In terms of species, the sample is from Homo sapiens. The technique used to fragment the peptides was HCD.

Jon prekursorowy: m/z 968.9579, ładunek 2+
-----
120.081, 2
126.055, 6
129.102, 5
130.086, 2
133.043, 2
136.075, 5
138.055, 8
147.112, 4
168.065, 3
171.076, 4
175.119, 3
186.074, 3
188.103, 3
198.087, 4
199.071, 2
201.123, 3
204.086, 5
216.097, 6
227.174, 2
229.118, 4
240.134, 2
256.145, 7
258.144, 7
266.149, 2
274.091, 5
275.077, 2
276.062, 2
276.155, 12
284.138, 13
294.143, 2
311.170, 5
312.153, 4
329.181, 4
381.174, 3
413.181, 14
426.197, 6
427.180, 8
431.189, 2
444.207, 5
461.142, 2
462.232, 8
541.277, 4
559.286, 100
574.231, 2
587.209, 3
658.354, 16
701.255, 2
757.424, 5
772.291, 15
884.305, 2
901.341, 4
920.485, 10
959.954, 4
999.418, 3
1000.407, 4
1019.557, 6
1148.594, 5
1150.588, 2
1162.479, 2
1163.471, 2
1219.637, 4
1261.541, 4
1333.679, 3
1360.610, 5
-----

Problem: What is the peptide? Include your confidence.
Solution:
1. QSLDC[Carbamidomethyl]NAEVYVVPWEK (99%)

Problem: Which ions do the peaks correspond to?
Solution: 559.286 [y4] | 658.354 [y5] | 772.291 [b7-NH3] | 413.181 [PWE internal] | 284.138 [PW internal] | 276.155 [y2] | 920.485 [y7] | 462.232 [y3] | 427.180 [b4-NH3] | 258.144 [y2-H2O] | 256.145 [PW-CO internal] | 216.097 [b2] | 426.197 [b4-H2O] | 1019.557 [y8] | 311.170 [b3-H2O] | 129.102 [y1-H2O] | 136.075 [Imm-Y] | 1148.594 [y9] | 757.424 [y6] | 444.207 [b4] | 1360.610 [b12-H2O] | 329.181 [b3] | 1219.637 [y10] | 198.087 [b2-H2O] | 229.118 [LD internal] | 959.954 [p-H2O^2] | 312.153 [b3-NH3] | 901.341 [b8-NH3] | 147.112 [y1] | 1261.541 [b11-H2O] | 541.277 [y4-H2O] | 1000.407 [b9-NH3] | 201.123 [SL internal] | 188.103 [a2] | 587.209 [b5-NH3] | 1333.679 [y11] | 999.418 [b9-H2O] | 133.043 [Imm-C(cam)] | 276.062 [DC[Carbamidomethyl] internal] | 1163.471 [b10-NH3] | 701.255 [b6-NH3] | 199.071 [b2-NH3] | 461.142 [DC[Carbamidomethyl]NA internal] | 130.086 [y1-NH3] | 1162.479 [b10-H2O]

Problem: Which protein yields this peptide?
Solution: Kininogen-1 (KNG1, P01042), residues 347 to 362.

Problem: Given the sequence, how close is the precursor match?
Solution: The expected m/z is 968.9591, making the error -1.2 ppm.

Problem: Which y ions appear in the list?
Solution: y1, y2, y3, y4, y5, y6, y7, y8, y9, y10 and y11.

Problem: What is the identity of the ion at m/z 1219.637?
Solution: The peak at m/z 1219.637 belongs to y10, i.e. the last 10 residues (AEVYVVPWEK), charge 1+.